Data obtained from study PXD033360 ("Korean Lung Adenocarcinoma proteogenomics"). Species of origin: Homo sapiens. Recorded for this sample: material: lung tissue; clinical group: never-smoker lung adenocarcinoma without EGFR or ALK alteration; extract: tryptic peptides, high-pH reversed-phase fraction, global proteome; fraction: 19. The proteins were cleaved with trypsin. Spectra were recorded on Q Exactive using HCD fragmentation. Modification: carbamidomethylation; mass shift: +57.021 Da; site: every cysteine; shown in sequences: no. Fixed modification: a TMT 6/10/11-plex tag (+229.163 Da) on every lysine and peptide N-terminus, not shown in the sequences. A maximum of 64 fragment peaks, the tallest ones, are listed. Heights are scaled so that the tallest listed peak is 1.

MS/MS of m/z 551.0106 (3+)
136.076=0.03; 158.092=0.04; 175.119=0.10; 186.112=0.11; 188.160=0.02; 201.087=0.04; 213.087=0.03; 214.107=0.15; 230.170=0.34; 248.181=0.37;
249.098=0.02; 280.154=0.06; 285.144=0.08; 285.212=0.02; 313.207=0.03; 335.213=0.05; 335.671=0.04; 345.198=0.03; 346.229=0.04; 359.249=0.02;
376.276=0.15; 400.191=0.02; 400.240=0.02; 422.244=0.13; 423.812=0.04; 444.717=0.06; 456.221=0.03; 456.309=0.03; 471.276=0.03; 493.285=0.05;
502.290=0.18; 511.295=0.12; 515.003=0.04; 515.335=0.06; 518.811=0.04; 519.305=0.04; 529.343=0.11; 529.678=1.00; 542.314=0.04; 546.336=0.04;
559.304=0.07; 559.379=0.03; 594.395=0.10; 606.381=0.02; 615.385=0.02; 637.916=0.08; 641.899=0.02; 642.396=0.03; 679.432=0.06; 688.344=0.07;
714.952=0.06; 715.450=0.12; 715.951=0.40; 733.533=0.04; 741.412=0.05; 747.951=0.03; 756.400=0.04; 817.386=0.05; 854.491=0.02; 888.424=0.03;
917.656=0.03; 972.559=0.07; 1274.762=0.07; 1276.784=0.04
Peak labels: 376.276 -> y1, 733.533 -> y2, 423.812 -> y3++, 917.656 -> y4, 594.395 -> y7++, 637.916 -> y8++, 359.249 -> y1-NH3, 400.240 -> b2-CH4SO, 471.276 -> b3-CH4SO, 542.314 -> b4-CH4SO, 741.412 -> b6-CH4SO, 854.491 -> b7-CH4SO, 529.678 -> p-CH4SO+++, 230.170 -> tag ion
Leading candidate: M[Oxidation]SAAQALKK, probability 90%
PTMs: oxidation on M1
Calculated monoisotopic mass: 1650.0107 Da
Precursor error: -0.4 ppm
Backbone bonds with an ion: 6 of 8
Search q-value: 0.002
From protein: Plectin (PLEC, Q15149)
Protein's organism: Homo sapiens
Precursor neutral mass: 1650.010 Da